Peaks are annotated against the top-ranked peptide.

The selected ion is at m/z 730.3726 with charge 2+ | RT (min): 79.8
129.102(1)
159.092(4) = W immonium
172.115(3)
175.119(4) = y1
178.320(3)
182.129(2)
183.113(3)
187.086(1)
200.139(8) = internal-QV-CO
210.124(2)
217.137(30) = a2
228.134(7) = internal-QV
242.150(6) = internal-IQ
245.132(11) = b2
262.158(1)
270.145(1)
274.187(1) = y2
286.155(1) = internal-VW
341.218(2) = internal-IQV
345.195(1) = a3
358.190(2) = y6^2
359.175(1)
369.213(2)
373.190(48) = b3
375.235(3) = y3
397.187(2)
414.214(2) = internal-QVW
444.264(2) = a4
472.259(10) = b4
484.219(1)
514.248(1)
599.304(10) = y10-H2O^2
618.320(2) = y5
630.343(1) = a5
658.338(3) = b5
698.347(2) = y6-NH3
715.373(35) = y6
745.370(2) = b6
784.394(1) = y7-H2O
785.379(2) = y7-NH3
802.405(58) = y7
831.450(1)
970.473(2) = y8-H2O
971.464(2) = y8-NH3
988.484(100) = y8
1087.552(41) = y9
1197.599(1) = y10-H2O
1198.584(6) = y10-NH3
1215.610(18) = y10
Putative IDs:
1) MIQVWSPNETVR (confidence 0.99)
Mods: none
Theoretical neutral mass: 1458.7289 Da
Share of listed intensity explained: 94%
Backbone bonds with an ion: 9 of 11
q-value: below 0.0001
Neutral mass: 1458.731 Da
Residues the ladder does not order: M1-I2, N8-E9

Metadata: Sample conditions: organism: Homo sapiens; method: Orbitrap Fusion Lumos, trypsin digest, EThcD. The proteins were cleaved with trypsin. Peptide fragmentation: HCD.